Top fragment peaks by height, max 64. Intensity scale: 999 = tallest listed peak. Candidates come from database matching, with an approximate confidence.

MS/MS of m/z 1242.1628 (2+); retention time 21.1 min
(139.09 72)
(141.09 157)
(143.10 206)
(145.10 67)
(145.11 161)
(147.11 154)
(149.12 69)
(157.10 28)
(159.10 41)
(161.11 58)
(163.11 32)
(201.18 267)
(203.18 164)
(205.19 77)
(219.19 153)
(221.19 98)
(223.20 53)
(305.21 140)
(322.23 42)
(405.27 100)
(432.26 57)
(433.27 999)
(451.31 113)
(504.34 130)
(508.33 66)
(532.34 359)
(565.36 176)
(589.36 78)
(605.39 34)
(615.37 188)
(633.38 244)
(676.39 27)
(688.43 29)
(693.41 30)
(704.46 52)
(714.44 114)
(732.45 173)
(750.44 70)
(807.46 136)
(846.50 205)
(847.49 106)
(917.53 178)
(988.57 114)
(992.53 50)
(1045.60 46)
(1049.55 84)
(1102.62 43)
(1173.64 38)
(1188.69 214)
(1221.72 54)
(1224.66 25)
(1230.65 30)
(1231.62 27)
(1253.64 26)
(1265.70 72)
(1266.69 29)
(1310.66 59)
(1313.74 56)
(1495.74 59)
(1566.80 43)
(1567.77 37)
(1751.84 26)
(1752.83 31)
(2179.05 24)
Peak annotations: 305.21 = intact tag | 405.27 = a1 | 433.27 = b1 | 451.31 = y1 | 504.34 = a2 | 508.33 = y2 | 532.34 = b2 | 565.36 = y3 | 605.39 = a3 | 615.37 = b3-H2O | 633.38 = b3 | 676.39 = y4-NH3 | 693.41 = y4 | 704.46 = a4 | 714.44 = b4-H2O | 732.45 = b4 | 750.44 = y5 | 807.46 = y6 | 846.50 = b5 | 917.53 = b6 | 988.57 = b7 | 992.53 = y8 | 1045.60 = b8 | 1049.55 = y9 | 1102.62 = b9 | 1173.64 = b10 | 1230.65 = b11 | 1253.64 = y11 | 1310.66 = y12 | 1495.74 = y15 | 1566.80 = y16 | 1751.84 = y18 | 1752.83 = y18 iso1
Proposed peptides:
  (+304.21)-QVTVNAAGGAGGFGGQGGQGGK(+304.21) (prob. 99%)
Mods: an iTRAQ 8-plex tag on the N-terminus and an iTRAQ 8-plex tag on K22 | Monoisotopic mass: 2482.3138 Da | Precursor mass error: -1.1 ppm | Share of listed intensity explained: 61% | Source protein: Collagen-like protein (MAE_28060, B0JJI6) | Location: 141-162 | Measured neutral mass: 2482.311 Da | Stretches of unproven order: G12-F13, G15-Q16

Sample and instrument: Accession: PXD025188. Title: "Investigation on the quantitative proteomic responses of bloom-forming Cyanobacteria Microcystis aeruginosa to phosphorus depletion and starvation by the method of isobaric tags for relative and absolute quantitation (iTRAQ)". Sample from Microcystis aeruginosa. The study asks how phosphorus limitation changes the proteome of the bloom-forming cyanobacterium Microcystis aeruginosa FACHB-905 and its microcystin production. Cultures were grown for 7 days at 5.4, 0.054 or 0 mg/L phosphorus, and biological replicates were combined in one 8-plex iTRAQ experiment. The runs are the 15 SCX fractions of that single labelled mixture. Conditions of this sample: strain: FACHB-905; material: cells; medium: BG-11 with varied phosphorus; time: 7 days; mixed conditions: phosphorus 5.4 mg/L (2 replicates), 0.054 mg/L (3 replicates), 0 mg/L (3 replicates); fraction: SCX fraction 5. Peptides were generated by digestion with trypsin. Fragmentation was carried out by HCD, with Q Exactive HF as the instrument.